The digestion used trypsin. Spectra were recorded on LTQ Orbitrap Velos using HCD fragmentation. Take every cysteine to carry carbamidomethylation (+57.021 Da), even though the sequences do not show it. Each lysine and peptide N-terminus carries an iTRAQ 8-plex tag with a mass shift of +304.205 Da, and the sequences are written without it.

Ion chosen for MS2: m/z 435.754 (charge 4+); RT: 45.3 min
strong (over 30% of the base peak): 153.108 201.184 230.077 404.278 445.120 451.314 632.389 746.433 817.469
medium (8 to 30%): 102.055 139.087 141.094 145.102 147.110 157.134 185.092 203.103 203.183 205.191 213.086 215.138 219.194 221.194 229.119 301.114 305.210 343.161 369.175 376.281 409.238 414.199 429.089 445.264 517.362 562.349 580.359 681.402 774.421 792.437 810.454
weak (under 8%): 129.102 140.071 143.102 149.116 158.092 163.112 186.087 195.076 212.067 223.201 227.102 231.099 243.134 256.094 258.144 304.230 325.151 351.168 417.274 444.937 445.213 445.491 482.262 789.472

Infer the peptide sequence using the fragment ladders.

Charge 4+ and m/z 435.754 put the neutral mass of the precursor at 1738.987 Da.

Start at 19.018 (water plus a proton) and follow the y series from the C-terminus:
y1 451.314: +432.296 = K(+304.21)
y2 580.359: +129.045 = E
y3 681.402: +101.043 = T
y4 810.454: +129.052 = E
Step from the final y ion to the whole peptide (MH+): 929.54 = an unassigned stretch

b ladder as read from the N-terminus, with a proton (1.007) as the base:
b1 404.278: +403.271 = V with the terminal +304.21
b2 517.362: +113.084 = L/I
b3 632.389: +115.027 = D
b4 746.433: +114.044 = N
b5 817.469: +71.036 = A

Across the two ladders, b 817.469 to the complement of y 810.454: 113.08 = L/I

Result: VLDNAIETEK, 1738.993 Da (calculated). The ladders do not distinguish L from I.

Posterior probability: 99%
Peak assignments: y(1)+ +K = 451.31; y(2)+ +E = 580.36; y(3)+ +T = 681.40; y(4)+ +E = 810.45; b(1)+ +V = 404.28; b(2)+ +L = 517.36; b(3)+ +D = 632.39; b(4)+ +N = 746.43; b(5)+ +A = 817.47; y(2)-H2O+ = 562.35; y(4)-H2O+ = 792.44; a(1)+ = 376.28; a(5)+ = 789.47; int. DNA = 301.11; int. LDN = 343.16; int. LDNA = 414.20; immonium E = 102.06; cleaved tag = 305.21